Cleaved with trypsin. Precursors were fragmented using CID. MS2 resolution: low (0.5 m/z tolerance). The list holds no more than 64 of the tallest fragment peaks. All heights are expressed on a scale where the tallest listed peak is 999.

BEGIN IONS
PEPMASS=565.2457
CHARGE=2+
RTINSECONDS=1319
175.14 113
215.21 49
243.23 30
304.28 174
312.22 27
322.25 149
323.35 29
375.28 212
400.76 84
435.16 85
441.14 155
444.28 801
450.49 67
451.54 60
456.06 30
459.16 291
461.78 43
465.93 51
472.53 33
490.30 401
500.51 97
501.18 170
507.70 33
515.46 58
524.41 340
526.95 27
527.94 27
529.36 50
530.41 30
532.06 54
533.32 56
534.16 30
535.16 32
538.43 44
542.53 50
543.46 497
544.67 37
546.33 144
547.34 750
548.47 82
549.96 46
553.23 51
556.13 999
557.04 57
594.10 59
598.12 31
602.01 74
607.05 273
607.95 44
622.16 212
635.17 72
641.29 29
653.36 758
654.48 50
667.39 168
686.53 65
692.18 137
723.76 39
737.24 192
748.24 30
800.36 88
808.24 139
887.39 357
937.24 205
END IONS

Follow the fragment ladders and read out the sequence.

At charge 2+, a precursor m/z of 565.2457 gives a neutral mass of 1128.477 Da.

Start at 19.018 (water plus a proton) and follow the y series from the C-terminus:
y1 175.14: +156.12 = R
y2 304.28: +129.14 = E
y3 375.28: +71.00 = A
y4 490.30: +115.02 = D
y5 653.36: +163.06 = Y
y6 800.36: +147.00 = tentatively F, or M(+15.99)
y7 887.39: +87.03 = S
Difference between MH+ and the last y ion: 242.09 = tentatively E + L/I, or K/Q + N, order unknown

These singly charged ions give only part of the sequence: [242.09 Da]S[147.00 Da]YDAER.

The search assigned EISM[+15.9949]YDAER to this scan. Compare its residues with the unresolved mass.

The gap of 242.09 is EI, calculated 242.127.
The gap of 147.00 is M[+15.9949], calculated 147.035.
Calculated mass 1128.476 Da; observed 1128.477 Da.

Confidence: 0.99
Fragment ions:
y1: 175.14
a2: 215.21
b2: 243.23
y2: 304.28
b3-H2O: 312.22
y3: 375.28
y6 2+: 400.76
y7 2+: 444.28
b4-H2O: 459.16
y4: 490.30
p-H2O 2+: 556.13
y5: 653.36
y5 isotope: 654.48
b6-H2O: 737.24
y6: 800.36
y7: 887.39